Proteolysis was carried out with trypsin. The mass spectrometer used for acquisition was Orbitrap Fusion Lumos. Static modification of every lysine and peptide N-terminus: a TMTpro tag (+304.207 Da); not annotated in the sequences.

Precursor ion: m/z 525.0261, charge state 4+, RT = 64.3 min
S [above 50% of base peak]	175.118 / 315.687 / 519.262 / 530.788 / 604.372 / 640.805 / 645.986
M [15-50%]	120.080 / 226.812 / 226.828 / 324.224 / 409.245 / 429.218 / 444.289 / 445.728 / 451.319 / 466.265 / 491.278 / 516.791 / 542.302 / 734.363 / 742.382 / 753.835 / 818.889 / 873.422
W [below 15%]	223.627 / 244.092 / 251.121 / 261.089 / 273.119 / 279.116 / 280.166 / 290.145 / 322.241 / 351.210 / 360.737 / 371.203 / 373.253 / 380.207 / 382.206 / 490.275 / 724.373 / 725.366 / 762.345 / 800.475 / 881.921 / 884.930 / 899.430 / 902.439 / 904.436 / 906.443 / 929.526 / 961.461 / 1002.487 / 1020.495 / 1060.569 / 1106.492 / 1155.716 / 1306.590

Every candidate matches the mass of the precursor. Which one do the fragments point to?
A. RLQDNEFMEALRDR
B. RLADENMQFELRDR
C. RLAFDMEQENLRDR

Answer: A, RLQDNEFMEALRDR. Matched b and y ions by option: 16 for A, 6 for B and 6 for C.

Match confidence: 99%
Interpreted peaks:
imm. F: 120.080
y1: 175.118
y3++: 223.627
internal QD: 244.092
internal FM-CO: 251.121
internal ME: 261.089
y2-NH3: 273.119
internal FM: 279.116
y4++: 280.166
y2: 290.145
y5++: 315.687
y6-H2O++: 371.203
y6++: 380.207
b4++: 409.245
y3-NH3: 429.218
y7++: 445.728
b5++: 466.265
y8++: 519.262
b6++: 530.788
y4-NH3: 542.302
y10++: 640.805
b9++: 734.363
y6-NH3: 742.382
y12-NH3++: 753.835
y12++: 762.345
y13++: 818.889
y7-NH3: 873.422
y8-NH3: 1020.495
b6: 1060.569